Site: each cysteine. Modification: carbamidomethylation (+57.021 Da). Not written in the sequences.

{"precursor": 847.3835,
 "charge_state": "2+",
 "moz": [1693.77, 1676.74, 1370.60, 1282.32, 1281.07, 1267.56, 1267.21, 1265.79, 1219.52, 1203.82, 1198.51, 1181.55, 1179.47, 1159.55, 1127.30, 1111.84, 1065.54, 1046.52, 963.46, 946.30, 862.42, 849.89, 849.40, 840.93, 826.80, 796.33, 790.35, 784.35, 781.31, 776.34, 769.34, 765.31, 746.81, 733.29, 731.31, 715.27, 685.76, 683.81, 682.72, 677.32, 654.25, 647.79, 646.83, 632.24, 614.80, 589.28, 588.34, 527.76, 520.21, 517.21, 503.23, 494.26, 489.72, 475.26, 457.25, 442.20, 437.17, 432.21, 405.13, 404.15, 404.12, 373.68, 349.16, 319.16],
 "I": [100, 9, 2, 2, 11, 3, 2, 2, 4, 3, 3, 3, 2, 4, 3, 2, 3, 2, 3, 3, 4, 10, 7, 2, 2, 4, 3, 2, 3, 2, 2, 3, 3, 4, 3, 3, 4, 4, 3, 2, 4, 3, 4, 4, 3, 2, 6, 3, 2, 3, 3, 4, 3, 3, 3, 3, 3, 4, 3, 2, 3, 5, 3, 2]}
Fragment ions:
mz,ion
475.26,y4
588.34,y5
862.42,y7
963.46,y8
589.28,y10++
790.35,y13++
404.12,b3
517.21,b4
632.24,b5
731.31,b6
1219.52,b10
457.25,y4-H2O
1159.55,y10-H2O
1693.77,prec
Top candidate: NCELDVTCNIKN(+0.98)GR
Match confidence: 70%

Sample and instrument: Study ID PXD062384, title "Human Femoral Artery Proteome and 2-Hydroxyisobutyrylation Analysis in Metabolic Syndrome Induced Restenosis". The biological source of the sample is Homo sapiens. The protein sample was treated with trypsin for digestion. Spectra were acquired on timsTOF Pro. Multiply charged fragments may be listed at their singly charged m/z, since the data were charge-deconvoluted.